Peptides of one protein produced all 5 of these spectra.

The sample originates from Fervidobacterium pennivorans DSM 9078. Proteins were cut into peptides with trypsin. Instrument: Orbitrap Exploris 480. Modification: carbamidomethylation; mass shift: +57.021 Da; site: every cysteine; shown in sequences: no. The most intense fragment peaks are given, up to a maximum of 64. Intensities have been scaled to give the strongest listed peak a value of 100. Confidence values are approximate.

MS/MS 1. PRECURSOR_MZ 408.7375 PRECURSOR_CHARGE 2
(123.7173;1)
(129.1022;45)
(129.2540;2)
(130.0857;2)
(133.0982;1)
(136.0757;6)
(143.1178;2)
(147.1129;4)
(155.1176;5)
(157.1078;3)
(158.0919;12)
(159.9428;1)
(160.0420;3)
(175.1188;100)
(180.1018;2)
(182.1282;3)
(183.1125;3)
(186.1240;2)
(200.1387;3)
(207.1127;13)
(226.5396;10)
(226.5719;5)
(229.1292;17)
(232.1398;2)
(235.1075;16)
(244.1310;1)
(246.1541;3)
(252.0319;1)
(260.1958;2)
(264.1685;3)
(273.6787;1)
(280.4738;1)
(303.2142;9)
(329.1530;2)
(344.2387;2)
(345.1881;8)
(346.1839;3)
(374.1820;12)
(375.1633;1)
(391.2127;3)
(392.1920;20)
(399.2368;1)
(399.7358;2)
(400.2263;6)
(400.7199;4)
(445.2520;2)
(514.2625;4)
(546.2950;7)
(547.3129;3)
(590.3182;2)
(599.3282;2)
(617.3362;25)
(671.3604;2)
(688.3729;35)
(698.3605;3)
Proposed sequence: KAATVNGR, probability 99%
Annotated peaks:
- y_1, 175.1188
- y_7, 688.3729
- y_6, 617.3362
- y_1-NH3, 158.0919
- y_5, 546.2950
- precursor-NH3^2+, 400.2263
- y_3, 346.1839
- y_1-H2O, 157.1078
- b_2, 200.1387
- b_2-NH3, 183.1125
- b_2-H2O, 182.1282
- y_2, 232.1398
- y_4, 445.2520
- y_3-NH3, 329.1530
- precursor-H2O^2+, 399.7358
- y_6-H2O, 599.3282
- int. AAT, 244.1310

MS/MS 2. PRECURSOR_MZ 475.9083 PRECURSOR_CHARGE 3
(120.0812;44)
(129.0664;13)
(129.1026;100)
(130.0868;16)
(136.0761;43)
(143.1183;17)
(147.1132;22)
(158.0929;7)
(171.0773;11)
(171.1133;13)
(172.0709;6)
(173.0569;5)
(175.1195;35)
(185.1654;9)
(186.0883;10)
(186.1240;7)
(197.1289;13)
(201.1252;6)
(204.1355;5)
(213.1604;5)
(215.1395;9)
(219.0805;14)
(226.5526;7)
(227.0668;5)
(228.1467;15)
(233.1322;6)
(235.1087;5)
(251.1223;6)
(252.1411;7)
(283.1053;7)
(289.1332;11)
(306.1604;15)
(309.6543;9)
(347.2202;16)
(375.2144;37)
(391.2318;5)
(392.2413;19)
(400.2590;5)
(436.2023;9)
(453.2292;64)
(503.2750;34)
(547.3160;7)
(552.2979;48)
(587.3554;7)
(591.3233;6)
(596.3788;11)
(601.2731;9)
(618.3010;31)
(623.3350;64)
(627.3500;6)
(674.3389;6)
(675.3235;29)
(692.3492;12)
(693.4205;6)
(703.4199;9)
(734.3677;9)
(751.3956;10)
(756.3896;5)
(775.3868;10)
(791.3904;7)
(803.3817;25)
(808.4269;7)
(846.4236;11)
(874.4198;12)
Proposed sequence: RAFQN[+0.9840]GQAVFMR, probability 99%
Annotated peaks:
- y_3, 453.2292
- y_5, 623.3350
- y_4, 552.2979
- imm. F, 120.0812
- b_3, 375.2144
- y_1, 175.1195
- b_4, 503.2750
- b_5, 618.3010
- b_6, 675.3235
- b_7, 803.3817
- int. AV-CO, 143.1183
- a_3, 347.2202
- y_2, 306.1604
- b_2, 228.1467
- int. AV, 171.1133
- b_8, 874.4198
- y_2-NH3, 289.1332
- a_8, 846.4236
- y_6, 751.3956
- a_7, 775.3868
- int. GQ, 186.0883
- b_5^2+, 309.6543
- b_5-NH3, 601.2731
- y_6-NH3, 734.3677
- y_3-NH3, 436.2023
- b_4^2+, 252.1411
- y_1-NH3, 158.0929
- y_7-NH3, 791.3904
- int. N[+0.9840]G, 173.0569

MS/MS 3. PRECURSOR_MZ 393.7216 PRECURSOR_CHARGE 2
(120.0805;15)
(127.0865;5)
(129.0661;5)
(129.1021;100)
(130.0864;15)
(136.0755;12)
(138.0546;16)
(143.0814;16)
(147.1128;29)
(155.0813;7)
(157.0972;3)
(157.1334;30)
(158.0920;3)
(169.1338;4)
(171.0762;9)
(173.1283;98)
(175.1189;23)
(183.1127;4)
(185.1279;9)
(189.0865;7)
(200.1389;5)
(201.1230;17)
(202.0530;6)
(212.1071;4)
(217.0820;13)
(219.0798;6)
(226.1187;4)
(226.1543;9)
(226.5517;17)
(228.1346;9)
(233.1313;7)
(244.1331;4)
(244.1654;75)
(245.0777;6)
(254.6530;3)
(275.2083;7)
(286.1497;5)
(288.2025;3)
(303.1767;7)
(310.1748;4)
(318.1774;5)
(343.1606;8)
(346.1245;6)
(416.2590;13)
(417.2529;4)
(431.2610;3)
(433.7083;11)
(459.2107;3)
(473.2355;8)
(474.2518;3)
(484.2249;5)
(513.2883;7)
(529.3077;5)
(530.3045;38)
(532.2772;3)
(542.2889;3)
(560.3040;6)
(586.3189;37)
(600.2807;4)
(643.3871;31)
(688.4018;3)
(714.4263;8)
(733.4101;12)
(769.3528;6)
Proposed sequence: SLLNDPK, probability 95%
Annotated peaks:
- y_1-H2O, 129.1021
- a_2, 173.1283
- y_2, 244.1654
- y_5, 586.3189
- y_1, 147.1128
- b_2, 201.1230
- y_1-NH3, 130.0864
- y_2-H2O, 226.1543
- int. LND, 343.1606
- y_4, 473.2355
- b_2-H2O, 183.1127

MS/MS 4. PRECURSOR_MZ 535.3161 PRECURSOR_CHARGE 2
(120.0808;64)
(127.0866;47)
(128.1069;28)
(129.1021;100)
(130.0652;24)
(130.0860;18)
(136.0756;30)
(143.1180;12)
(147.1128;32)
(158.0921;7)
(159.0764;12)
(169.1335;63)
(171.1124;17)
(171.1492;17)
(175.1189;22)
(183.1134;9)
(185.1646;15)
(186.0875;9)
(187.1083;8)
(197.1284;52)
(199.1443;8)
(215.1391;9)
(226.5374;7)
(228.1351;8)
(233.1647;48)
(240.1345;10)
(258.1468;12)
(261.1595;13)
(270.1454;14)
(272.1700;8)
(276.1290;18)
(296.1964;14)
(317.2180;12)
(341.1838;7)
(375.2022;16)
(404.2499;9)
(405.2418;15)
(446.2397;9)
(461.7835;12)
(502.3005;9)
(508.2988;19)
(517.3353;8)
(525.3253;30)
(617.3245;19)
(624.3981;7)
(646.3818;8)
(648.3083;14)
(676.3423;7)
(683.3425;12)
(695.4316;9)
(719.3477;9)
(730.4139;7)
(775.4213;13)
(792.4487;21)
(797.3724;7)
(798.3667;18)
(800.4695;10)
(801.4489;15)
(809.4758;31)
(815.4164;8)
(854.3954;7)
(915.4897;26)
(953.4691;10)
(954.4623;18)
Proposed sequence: FINAVPRPR, probability 99%
Annotated peaks:
- imm. F, 120.0808
- a_2, 233.1647
- y_7, 809.4758
- y_4, 525.3253
- y_1, 175.1189
- y_7-NH3, 792.4487
- y_4-NH3, 508.2988
- b_3, 375.2022
- y_7^2+, 405.2418
- b_2, 261.1595
- y_8^2+, 461.7835
- b_4, 446.2397
- y_6, 695.4316
- y_2, 272.1700
- y_5, 624.3981
- y_1-NH3, 158.0921

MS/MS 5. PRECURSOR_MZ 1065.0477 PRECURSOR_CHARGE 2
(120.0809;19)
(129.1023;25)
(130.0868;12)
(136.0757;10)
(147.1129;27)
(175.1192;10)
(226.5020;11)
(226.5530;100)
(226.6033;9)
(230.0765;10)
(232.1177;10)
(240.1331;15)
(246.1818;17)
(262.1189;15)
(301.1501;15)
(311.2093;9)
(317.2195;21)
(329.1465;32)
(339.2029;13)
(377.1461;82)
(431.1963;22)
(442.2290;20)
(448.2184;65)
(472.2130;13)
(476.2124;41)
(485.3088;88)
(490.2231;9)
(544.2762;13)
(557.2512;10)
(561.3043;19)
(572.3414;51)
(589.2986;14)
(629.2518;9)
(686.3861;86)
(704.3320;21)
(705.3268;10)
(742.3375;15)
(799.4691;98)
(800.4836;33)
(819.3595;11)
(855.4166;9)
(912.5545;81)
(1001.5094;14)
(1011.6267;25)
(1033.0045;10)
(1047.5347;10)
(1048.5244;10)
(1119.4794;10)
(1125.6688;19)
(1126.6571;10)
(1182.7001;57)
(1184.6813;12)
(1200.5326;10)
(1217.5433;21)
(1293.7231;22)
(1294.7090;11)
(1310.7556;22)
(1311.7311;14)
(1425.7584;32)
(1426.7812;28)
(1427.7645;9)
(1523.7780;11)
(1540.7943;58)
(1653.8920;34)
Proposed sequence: FGGDVLDDQGNVIINSPAAVK, probability 99%
Annotated peaks:
- y_8, 799.4691
- y_5, 485.3088
- y_7, 686.3861
- b_4, 377.1461
- y_9, 912.5545
- a_5, 448.2184
- y_15, 1540.7943
- y_12, 1182.7001
- y_6, 572.3414
- b_5, 476.2124
- y_16, 1653.8920
- int. GGDV, 329.1465
- y_14, 1425.7584
- y_1, 147.1129
- y_10, 1011.6267
- y_1-H2O, 129.1023
- y_13, 1310.7556
- y_13-NH3, 1293.7231
- y_3, 317.2195
- b_12, 1217.5433
- b_7, 704.3320
- y_11, 1125.6688
- imm. F, 120.0809
- a_6, 561.3043
- y_2, 246.1818
- b_3, 262.1189
- int. PAA, 240.1331
- b_6, 589.2986
- int. PAAV, 339.2029
- y_1-NH3, 130.0868
- b_8, 819.3595
- y_15-NH3, 1523.7780
- int. GGD, 230.0765
- b_12-NH3, 1200.5326

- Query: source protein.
  Carbohydrate ABC transporter substrate-binding protein, CUT1 family (Ferpe_0504, H9UAU9).

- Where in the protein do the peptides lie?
  KAATVNGR (120-127), FGGDVLDDQGNVIINSPAAVK (200-220), RAFQNGQAVFMR (249-260), SLLNDPK (267-273), FINAVPRPR (366-374).

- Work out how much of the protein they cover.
  The peptides include 57 of the 416 residues of the protein (14%).